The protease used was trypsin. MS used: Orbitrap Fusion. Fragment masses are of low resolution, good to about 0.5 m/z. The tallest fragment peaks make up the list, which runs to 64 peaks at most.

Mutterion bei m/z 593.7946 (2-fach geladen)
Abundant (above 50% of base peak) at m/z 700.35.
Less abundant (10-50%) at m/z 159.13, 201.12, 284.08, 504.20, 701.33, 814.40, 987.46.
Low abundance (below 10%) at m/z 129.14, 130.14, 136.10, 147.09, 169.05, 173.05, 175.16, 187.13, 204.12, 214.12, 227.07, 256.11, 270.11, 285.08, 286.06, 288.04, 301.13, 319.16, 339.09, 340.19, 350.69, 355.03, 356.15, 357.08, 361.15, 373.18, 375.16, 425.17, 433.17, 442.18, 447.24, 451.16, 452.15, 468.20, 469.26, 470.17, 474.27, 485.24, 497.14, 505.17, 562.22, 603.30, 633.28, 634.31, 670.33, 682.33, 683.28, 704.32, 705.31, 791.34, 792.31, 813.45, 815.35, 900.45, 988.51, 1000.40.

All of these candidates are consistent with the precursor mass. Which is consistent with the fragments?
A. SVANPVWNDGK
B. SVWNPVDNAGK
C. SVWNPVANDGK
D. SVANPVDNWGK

C - SVWNPVANDGK.

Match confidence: very strong, 99%
Ion assignments:
m/z 700.35: y7
m/z 701.33: y7 iso1
m/z 814.40: y8
m/z 504.20: y5
m/z 603.30: y6
m/z 129.14: y1-H2O
m/z 301.13: y3-H2O
m/z 815.35: y8 iso1
m/z 433.17: y4
m/z 147.09: y1
m/z 470.17: b4-NH3
m/z 204.12: y2
m/z 319.16: y3
m/z 682.33: y7-H2O
m/z 1000.40: y9
m/z 373.18: b3
m/z 169.05: b2-H2O
m/z 505.17: y5 iso1